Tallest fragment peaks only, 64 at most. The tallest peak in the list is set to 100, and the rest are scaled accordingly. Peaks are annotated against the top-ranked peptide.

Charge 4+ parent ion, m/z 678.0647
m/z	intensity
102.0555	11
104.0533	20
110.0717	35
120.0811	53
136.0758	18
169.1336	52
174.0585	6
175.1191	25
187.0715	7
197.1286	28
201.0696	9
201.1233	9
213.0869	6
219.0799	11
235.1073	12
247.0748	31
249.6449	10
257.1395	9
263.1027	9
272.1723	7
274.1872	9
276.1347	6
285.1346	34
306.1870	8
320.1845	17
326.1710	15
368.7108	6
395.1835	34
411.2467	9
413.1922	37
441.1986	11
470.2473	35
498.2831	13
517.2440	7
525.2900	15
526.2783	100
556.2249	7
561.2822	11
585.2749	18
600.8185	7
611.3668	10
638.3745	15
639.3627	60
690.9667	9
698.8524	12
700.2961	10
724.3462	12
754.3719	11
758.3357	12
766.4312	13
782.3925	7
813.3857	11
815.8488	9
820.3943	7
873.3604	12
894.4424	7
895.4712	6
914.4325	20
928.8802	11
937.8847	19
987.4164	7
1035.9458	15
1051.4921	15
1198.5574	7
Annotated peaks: 175.12 y1 | 470.25 y4 | 585.27 y5 | 700.30 y6 | 813.39 y7 | 914.43 y8 | 1051.49 y9 | 1198.56 y10 | 758.34 y13(2+) | 815.85 y14(2+) | 873.36 y15(2+) | 937.88 y16(2+) | 987.42 y17(2+) | 1035.95 y18(2+) | 690.97 y18(3+) | 285.13 b2 | 413.19 b3 | 526.28 b4 | 639.36 b5 | 320.18 b5(2+) | 368.71 b6(2+) | 517.24 y9-18(2+) | 928.88 y16-18(2+) | 395.18 b3-18 | 257.14 a2 | 498.28 a4 | 611.37 a5 | 169.13 int(PV-28) | 187.07 int(GE) | 197.13 int(PV) | 276.13 int(FQ) | 326.17 int(PVE) | 441.20 int(PVED) | 556.22 int(PVEDD) | 102.06 immonium E | 104.05 immonium M | 110.07 immonium H | 120.08 immonium F
Best hit: HFQIIPVEDDGEMFHTLDDGHTR
Chance of being right: 0.99
Mods: none; Theoretical neutral mass: 2708.2289 Da; Mass error: +0.3 ppm; Protein match: Growth factor receptor-bound protein 14 (GRB14, Q14449); Protein positions: 487-509; Observed mass: 2708.230 Da; Stretches of unproven order: H1-F2, G11-M13, G20-T22

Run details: Species sampled: Homo sapiens. Experimental condition: method: Q Exactive, LC-MS/MS. Protease: trypsin. The method of fragmentation was HCD.